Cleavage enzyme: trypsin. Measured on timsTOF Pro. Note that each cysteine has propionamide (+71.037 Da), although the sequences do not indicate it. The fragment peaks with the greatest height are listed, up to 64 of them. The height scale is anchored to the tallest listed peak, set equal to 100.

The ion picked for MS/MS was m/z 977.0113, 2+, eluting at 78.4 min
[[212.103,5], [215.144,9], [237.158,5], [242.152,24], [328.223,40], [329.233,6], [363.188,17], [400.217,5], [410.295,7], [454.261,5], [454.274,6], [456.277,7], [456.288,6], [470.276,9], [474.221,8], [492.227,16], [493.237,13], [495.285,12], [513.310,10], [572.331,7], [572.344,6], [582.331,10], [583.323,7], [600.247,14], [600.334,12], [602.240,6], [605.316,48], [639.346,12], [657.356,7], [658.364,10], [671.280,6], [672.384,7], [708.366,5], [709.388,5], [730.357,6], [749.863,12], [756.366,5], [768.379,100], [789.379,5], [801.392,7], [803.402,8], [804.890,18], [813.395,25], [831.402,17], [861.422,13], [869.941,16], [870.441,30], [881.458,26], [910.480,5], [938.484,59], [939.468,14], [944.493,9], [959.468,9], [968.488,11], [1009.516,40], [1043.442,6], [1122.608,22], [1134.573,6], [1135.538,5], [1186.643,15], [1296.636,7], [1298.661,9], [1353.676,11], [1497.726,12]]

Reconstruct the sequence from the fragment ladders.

The 2+ precursor at m/z 977.0113 corresponds to a neutral mass of 1952.008 Da.

The y ladder begins at 19.018 (water plus a proton) and is read from the C-terminus:
y? 363.188: +344.170 = a gap (residues unknown)
y? 492.227: +129.039 = E
y? 605.316: +113.089 = L/I
y? 768.379: +163.063 = Y
y? 881.458: +113.079 = L/I
y? 938.484: +57.026 = G
y? 1009.516: +71.032 = A
y? 1122.608: +113.092 = L/I
y? 1296.636: +174.028 = C(+71.04)
y? 1353.676: +57.040 = G
y? 1497.726: +144.050 = a gap that may be G + S (this step gives no order)
From the final y ion to the whole peptide (MH+): 455.29 = a gap (residues unknown)

Beginning at a proton (1.007), read the b ions from the N-terminus:
b? 328.223: +327.216 = a gap (residues unknown)
b? 456.277: +128.054 = Q
b? 513.310: +57.033 = G
b? 600.334: +87.024 = S
b? 657.356: +57.022 = G
b? 831.402: +174.046 = C(+71.04)
b? 944.493: +113.091 = L/I

Result: [gap 327.216]QGSGCLAGLYLE[gap 344.170], incomplete where a mass is shown. L = Leu or Ile.

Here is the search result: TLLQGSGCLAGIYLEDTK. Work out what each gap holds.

TLL weighs 327.216, for the gap of 327.216.
DTK weighs 344.170, for the gap of 344.170.
Its calculated mass is 1951.992 Da, and the precursor gives 1952.008.

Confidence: 0.99
Ion assignments: 242.15 -> internal LQ; 328.22 -> b(3); 363.19 -> y(3); 456.28 -> b(4); 474.22 -> y(4)-H2O; 492.23 -> y(4); 495.29 -> b(5)-H2O; 513.31 -> b(5); 572.34 -> a(6); 582.33 -> b(6)-H2O; 600.33 -> b(6); 605.32 -> y(5); 639.35 -> b(7)-H2O; 657.36 -> b(7); 768.38 -> y(6); 804.89 -> y(15)-NH3++; 813.40 -> y(15)++; 831.40 -> b(8); 861.42 -> y(16)-NH3++; 869.94 -> y(16)++; 870.44 -> y(16)++ isotope; 881.46 -> y(7); 938.48 -> y(8); 944.49 -> b(9); 968.49 -> precursor-NH3++; 1009.52 -> y(9); 1122.61 -> y(10); 1296.64 -> y(11); 1353.68 -> y(12); 1497.73 -> y(14)